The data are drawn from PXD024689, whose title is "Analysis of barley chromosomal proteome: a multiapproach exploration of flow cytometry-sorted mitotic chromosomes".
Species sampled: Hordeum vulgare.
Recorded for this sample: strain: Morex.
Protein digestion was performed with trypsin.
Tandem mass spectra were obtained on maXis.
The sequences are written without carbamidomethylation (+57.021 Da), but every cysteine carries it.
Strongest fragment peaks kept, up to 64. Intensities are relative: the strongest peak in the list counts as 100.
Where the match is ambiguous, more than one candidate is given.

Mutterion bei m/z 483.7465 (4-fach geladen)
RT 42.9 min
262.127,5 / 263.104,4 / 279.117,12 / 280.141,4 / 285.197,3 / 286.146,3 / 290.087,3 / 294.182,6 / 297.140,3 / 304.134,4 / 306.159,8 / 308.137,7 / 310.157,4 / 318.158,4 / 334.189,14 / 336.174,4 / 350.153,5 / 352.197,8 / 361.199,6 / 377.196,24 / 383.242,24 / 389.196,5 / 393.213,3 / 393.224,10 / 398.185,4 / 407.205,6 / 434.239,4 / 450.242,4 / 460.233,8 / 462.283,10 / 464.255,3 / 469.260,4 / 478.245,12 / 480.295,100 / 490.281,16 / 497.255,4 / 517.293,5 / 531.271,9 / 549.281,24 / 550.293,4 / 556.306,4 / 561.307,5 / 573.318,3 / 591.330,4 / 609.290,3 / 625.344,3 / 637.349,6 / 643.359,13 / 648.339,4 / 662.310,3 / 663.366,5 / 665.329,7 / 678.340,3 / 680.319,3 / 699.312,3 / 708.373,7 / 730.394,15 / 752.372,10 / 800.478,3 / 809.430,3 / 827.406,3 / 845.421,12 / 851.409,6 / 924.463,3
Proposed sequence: FMATPHAALFDSYPHVK (prob. 90%)
Precursor mass error: +8.7 ppm
Share of listed intensity explained: 55%
Cleavages seen: 7 of 16
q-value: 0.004
Precursor neutral mass: 1930.957 Da
Specificity: one end was not made by the enzyme
Order not shown by the fragments: F1-M2, T4-F10, H15-K17
Assigned peaks:
m/z 279.117: b2
m/z 280.141: internal-HAA
m/z 304.134: internal-MAT
m/z 306.159: internal-PHA
m/z 334.189: internal-PHV
m/z 350.153: b3
m/z 377.196: internal-PHAA
m/z 383.242: y3
m/z 393.224: internal-HAAL
m/z 398.185: internal-YPH
m/z 407.205: internal-ATPH
m/z 462.283: y4-H2O
m/z 480.295: y4
m/z 490.281: internal-PHAAL
m/z 497.255: internal-YPHV
m/z 637.349: internal-PHAALF
m/z 643.359: y5
m/z 730.394: y6
m/z 845.421: y7